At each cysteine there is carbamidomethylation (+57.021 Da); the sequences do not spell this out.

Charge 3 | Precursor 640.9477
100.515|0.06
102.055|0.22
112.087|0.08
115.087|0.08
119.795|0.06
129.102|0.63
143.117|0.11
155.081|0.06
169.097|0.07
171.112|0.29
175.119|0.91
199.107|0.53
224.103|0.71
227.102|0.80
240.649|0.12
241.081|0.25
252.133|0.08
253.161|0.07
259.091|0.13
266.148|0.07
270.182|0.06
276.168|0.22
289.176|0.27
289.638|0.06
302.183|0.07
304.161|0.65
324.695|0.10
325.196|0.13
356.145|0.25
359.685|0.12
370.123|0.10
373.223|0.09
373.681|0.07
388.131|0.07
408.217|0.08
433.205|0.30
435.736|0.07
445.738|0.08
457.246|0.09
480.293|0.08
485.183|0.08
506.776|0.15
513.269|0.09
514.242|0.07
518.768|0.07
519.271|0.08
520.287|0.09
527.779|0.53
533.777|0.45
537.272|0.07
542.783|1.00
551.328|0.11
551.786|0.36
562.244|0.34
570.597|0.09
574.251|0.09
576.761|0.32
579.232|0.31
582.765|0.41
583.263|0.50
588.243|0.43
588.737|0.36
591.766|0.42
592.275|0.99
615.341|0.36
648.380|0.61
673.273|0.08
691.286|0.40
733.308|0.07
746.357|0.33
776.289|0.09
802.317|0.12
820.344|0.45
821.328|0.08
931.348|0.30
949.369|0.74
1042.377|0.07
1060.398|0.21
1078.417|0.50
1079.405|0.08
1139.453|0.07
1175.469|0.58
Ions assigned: {"imm(E)": 102.06, "imm(R-17)": 112.09, "b2^2": 129.10, "GP internal": 155.08, "PA internal": 169.10, "y1": 175.12, "PE-28 internal": 199.11, "PE internal": 227.10, "b5-98^2": 240.65, "EE-18 internal": 241.08, "GPP internal": 252.13, "EE internal": 259.09, "PPA internal": 266.15, "b6-98^2": 289.18, "b5^2": 289.64, "y2": 304.16, "b7-98^2": 324.70, "PEE internal": 356.15, "b8-98^2": 373.22, "b7^2": 373.68, "y3": 433.21, "b5-98": 480.29, "y4": 562.24, "y9-18^2": 579.23, "y9^2": 588.24, "b7-98": 648.38, "y5-18": 673.27, "y5": 691.29, "b7": 746.36, "y6-18": 802.32, "y6": 820.34, "y7-18": 931.35, "y7": 949.37, "y8-18": 1060.40, "y8": 1078.42, "y9": 1175.47}
Peptide call: KKS(+79.97)GPPAPEEEEEEER, firm
Calculated monoisotopic mass: 1919.8150 Da; Intensity explained: 54%; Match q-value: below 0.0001; From protein: Sister chromatid cohesion protein PDS5 homolog B (PDS5B, Q9NTI5); Neutral mass: 1919.821 Da

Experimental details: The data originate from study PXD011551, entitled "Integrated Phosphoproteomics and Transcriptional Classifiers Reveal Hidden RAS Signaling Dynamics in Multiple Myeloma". Sample from Homo sapiens. Enzymatic digestion was performed using trypsin. Spectra were acquired by HCD fragmentation; the instrument was Q Exactive Plus.